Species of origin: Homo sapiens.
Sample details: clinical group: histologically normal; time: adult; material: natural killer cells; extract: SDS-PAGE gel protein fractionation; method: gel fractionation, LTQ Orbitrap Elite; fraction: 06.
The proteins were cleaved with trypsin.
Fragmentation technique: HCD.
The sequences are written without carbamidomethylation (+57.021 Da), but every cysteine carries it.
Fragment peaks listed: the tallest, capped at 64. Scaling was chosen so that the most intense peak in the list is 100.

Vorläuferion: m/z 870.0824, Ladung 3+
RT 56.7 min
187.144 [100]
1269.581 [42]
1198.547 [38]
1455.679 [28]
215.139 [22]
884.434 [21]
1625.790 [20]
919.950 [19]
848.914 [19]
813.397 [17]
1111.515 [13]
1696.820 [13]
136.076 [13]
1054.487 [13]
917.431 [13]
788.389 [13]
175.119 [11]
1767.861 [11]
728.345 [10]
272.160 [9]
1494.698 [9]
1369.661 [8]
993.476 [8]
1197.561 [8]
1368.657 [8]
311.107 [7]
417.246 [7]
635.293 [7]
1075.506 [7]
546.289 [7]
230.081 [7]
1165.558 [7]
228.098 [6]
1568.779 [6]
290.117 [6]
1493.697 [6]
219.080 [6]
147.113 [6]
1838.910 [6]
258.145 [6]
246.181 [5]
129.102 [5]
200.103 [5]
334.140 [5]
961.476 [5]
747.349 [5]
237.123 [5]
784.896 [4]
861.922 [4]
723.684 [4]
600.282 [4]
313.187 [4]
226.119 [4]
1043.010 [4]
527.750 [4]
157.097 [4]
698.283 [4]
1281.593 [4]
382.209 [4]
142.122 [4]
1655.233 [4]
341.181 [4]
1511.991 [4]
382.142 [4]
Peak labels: 136.076 Y immonium, 175.119 y1, 187.144 a2, 200.103 internal AAG, 215.139 b2, 219.080 internal M[+15.9949]A, 258.145 internal IGS, 272.160 b3, 290.117 internal M[+15.9949]AA, 311.107 internal YM[+15.9949], 313.187 internal AAGL, 341.181 b4-H2O, 382.142 internal YM[+15.9949]A, 417.246 y3, 527.750 y8^2, 546.289 y4, 635.293 y11^2, 728.345 y13^2, 784.896 y14^2, 788.389 y6, 813.397 y15^2, 848.914 y16^2, 884.434 y17^2, 917.431 y7, 919.950 y18^2, 961.476 y19-CH4SO^2, 993.476 y19^2, 1054.487 y8, 1111.515 y9, 1165.558 y23-CH4SO^2, 1197.561 y23^2, 1198.547 y10, 1269.581 y11, 1368.657 y12, 1369.661 y12 M+1, 1455.679 y13, 1568.779 y14, 1625.790 y15, 1696.820 y16, 1767.861 y17, 1838.910 y18
Peptide call: TIGSTYM[+15.9949]AAAGLSVASGHENQELER
Conf.: very high, 99%
PTMs: oxidation on M7
Chemical formula: C108H174N32O41S
Calculated monoisotopic mass: 2607.2235 Da
Share of listed intensity explained: 83%
Organism: Homo sapiens
Precursor neutral mass: 2607.225 Da
Residues whose order the peaks leave open: T1-I2, S4-Y6, N20-Q21, L23-E24